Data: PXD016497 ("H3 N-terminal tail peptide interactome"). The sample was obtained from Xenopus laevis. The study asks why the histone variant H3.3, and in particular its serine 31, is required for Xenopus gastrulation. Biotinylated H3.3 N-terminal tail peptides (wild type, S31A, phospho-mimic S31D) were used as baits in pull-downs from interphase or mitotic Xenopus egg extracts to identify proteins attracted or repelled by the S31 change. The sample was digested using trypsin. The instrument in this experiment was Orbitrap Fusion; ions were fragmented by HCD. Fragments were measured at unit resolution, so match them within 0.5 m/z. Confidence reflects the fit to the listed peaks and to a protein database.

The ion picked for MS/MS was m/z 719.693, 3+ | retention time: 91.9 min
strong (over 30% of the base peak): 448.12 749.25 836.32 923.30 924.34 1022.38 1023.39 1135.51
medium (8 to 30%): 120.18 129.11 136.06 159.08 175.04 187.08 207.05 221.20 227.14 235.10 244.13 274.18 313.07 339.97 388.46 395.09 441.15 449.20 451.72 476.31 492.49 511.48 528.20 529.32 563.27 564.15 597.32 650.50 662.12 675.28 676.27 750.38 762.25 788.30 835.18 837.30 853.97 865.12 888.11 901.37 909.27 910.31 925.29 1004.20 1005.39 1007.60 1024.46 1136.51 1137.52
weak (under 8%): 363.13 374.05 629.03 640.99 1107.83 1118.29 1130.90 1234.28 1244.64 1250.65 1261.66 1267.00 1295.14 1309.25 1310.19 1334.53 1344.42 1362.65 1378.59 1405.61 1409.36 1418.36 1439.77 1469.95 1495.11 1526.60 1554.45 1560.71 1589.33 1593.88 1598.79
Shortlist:
1) FSPNTSQFLLVSSWDSSVR | near certain
Elemental formula: C97H145N25O31
Explained intensity: 46%
Backbone bonds with an ion: 9 of 18
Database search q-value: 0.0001
Neutral mass: 2156.057 Da
Assigned peaks: [(175.04, "y1 +R"), (274.18, "y2 +V"), (448.12, "y4 +SS"), (563.27, "y5 +D"), (749.25, "y6 +W"), (836.32, "y7 +S"), (923.30, "y8 +S"), (235.10, "b2 +FS"), (909.27, "b8"), (207.05, "a2"), (511.48, "y9++ or b9++"), (762.25, "b7 or y13++"), (1022.38, "y9 or b9"), (1135.51, "y10 or b10"), (159.08, "immonium W"), (564.15, "y5 isotope"), (750.38, "y6 isotope"), (837.30, "y7 isotope"), (924.34, "y8 isotope")]